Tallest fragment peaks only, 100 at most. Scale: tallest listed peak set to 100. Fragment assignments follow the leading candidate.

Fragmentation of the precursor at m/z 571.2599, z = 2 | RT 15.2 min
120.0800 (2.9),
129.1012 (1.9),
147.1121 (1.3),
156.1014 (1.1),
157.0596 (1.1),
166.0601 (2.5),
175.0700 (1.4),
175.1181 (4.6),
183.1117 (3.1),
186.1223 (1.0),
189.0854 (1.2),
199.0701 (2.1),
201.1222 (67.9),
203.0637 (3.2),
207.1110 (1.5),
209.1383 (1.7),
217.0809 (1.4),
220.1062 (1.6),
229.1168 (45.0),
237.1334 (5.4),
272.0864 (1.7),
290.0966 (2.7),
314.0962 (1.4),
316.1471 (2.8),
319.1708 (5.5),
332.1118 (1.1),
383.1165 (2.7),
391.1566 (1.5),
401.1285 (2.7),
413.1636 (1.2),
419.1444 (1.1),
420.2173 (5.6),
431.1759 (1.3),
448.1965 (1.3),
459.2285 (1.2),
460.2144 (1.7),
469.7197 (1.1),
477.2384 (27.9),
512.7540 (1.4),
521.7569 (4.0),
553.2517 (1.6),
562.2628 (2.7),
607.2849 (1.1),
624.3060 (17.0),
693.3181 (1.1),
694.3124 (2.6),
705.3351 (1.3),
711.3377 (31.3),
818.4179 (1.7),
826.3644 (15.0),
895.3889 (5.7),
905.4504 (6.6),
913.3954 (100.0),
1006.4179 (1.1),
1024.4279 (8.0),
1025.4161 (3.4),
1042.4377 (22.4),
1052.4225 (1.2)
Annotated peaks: 175.1181 is y1 +R, 319.1708 is y3 +GS, 420.2173 is y4 +T, 477.2384 is y5 +G, 624.3060 is y6 +F, 711.3377 is y7 +S, 826.3644 is y8 +D, 913.3954 is y9 +S, 1042.4377 is y10 +E, 229.1168 is b2 +VE, 316.1471 is b3 +S, 431.1759 is b4 +D, 459.2285 is y5-H2O, 460.2144 is y5-NH3, 607.2849 is y6-NH3, 694.3124 is y7-NH3, 895.3889 is y9-H2O, 448.1965 is y9-H2O^2+, 1024.4279 is y10-H2O, 1025.4161 is y10-NH3, 413.1636 is b4-H2O, 201.1222 is a2, 175.0700 is internal SD-CO, 189.0854 is internal ES-CO, 199.0701 is internal ES-H2O, 203.0637 is internal SD, 217.0809 is internal ES, 272.0864 is internal SDS-H2O, 290.0966 is internal SDS, 120.0800 is Imm-F
Assignment: VESDSFGTGSR
Assignment confidence: secure, 99%
Modifications: none | Precursor mass error: +0.5 ppm | Intensity explained: 87% | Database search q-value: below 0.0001 | Observed mass: 1140.505 Da | Order not fixed by the main ion series: G9-S10

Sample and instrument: Sample source (organism): Caenorhabditis elegans. Conditions of this sample: material: embryos; treatment: heat stress (26 °C); extract: GFP-Trap immunoprecipitation. Proteolytic enzyme: trypsin. Instrument = Orbitrap Exploris 480; fragmentation = HCD.